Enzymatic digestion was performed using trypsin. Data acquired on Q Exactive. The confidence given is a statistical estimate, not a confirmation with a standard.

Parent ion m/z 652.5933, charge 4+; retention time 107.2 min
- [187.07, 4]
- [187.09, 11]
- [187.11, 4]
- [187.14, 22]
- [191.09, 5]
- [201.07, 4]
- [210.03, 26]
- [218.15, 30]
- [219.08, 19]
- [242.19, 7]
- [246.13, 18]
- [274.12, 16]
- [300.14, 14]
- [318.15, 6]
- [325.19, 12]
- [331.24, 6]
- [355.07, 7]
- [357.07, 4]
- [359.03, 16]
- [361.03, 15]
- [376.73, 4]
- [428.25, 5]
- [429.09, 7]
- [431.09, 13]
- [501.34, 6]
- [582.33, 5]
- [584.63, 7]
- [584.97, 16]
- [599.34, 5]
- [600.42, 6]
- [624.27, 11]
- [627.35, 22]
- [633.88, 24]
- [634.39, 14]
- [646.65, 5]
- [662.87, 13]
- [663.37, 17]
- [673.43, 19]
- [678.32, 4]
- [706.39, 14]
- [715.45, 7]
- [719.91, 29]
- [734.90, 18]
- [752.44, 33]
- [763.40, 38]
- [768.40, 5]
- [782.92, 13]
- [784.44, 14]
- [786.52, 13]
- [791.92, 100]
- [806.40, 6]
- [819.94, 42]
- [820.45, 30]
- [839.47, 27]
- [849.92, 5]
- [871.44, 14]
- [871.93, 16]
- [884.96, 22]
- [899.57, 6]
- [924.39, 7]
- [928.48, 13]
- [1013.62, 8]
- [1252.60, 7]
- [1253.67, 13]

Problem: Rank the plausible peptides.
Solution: LKADPGAVSWGGGSAGGTDHITAGLIAK
Est. probability: 99%

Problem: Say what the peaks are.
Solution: 218.15 = y2; 331.24 = y3; 501.34 = y5; 673.43 = y7; 786.52 = y8; 627.35 = y13^2; 662.87 = y14^2; 706.39 = y15^2; 734.90 = y16^2; 763.40 = y17^2; 791.92 = y18^2; 884.96 = y19^2; 928.48 = y20^2; 242.19 = b2; 428.25 = b4; 582.33 = b6; 752.44 = b8; 376.73 = b8^2; 839.47 = b9; 782.92 = y18-18^2; 187.07 = int(AD); 187.11 = int(VS); 246.13 = int(SW-28); 274.12 = int(SW); 325.19 = int(PGAV); 663.37 = y14^2 isotope

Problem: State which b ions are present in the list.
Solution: b2, b4, b6, b8 and b9.

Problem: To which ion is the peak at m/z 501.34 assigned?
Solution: m/z 501.34 is assigned as y5, that is, the last 5 residues (GLIAK), charge 1+.